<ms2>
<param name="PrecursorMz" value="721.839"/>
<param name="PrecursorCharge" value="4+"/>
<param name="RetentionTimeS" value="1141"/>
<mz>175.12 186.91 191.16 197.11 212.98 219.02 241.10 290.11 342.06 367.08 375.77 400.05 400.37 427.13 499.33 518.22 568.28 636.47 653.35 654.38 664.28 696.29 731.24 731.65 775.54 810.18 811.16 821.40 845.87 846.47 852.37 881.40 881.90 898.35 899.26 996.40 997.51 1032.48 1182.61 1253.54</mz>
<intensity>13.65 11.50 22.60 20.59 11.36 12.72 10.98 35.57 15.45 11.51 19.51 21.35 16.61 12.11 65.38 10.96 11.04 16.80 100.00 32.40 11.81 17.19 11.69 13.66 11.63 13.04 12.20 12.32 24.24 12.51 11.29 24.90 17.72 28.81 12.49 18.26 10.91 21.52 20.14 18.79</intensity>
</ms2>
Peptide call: RQDVPGPASSGAAAASAHAADWNKYDDR
Posterior probability: 99%
Modified residues: none; Formula: C121H182N40O43; Theoretical neutral mass: 2883.3284 Da; Measured neutral mass: 2883.327 Da
Interpreted peaks:
653.35 → b6
499.33 → b4
290.11 → y2
654.38 → b6 iso1
881.40 → y16^2
845.87 → y15^2
1032.48 → y20^2
400.05 → b3
1182.61 → y9
375.77 → b7^2
1253.54 → y10
996.40 → y7
696.29 → y5
175.12 → y1
810.18 → y14^2 or y6
821.40 → b8
731.24 → y12^2
852.37 → b19^2
568.28 → y4 or a5
997.51 → y7 iso1

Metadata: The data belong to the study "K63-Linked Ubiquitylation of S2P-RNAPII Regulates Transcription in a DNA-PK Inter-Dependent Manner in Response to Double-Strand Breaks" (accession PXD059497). The sample material stems from Homo sapiens. The sample: strain: U2OS; material: cell lysate immunoprecipitate; treatment: neocarzinostatin; time: 2 h; antibody: control IgG; extract: immunoprecipitation, on-bead digestion. Peptides were generated by digestion with trypsin. Instrument and fragmentation method: Orbitrap Fusion Lumos, HCD. Expect fragment mass errors of up to 0.5 m/z.